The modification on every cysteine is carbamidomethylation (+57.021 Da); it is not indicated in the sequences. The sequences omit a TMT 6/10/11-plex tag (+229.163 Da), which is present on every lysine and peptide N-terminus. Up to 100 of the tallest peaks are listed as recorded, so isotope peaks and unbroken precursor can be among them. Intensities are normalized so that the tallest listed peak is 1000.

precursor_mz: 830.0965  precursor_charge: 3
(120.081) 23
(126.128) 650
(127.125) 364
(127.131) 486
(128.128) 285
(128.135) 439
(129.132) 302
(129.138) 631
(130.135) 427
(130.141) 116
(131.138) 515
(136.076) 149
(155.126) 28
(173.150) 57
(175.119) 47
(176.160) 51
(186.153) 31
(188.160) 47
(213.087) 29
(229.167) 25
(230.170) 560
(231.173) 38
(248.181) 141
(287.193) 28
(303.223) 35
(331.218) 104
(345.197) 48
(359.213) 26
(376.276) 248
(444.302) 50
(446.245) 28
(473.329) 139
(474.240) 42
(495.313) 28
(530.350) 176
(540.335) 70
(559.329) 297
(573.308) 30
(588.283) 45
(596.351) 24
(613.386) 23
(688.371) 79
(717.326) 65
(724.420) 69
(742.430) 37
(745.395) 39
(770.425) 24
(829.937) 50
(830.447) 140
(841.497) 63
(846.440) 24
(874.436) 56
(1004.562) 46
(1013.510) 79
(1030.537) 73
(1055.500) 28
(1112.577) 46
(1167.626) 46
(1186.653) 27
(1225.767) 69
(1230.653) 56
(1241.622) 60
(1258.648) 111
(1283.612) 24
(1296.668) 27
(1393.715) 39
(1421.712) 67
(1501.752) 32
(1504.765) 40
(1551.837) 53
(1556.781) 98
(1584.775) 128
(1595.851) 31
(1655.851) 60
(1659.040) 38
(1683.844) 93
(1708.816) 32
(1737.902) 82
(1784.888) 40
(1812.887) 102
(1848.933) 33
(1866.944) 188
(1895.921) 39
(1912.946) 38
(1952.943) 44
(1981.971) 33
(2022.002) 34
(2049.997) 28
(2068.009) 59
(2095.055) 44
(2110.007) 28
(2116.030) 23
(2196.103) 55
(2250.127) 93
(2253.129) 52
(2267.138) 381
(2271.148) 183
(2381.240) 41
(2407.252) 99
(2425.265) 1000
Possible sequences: unassigned

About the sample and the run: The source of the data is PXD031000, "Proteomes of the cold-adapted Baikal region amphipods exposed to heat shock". Sample conditions: organism: Gammarus lacustris; material: whole body; mixed conditions: heat shock (24.6 °C, 24 h), control 6 °C before and after exposition, pooled reference. Proteins were cut into peptides with trypsin. The mass spectrometer used for acquisition was Q Exactive. Peaks come from MaxQuant's processed lists, in which most multiply charged fragments are given as 1+.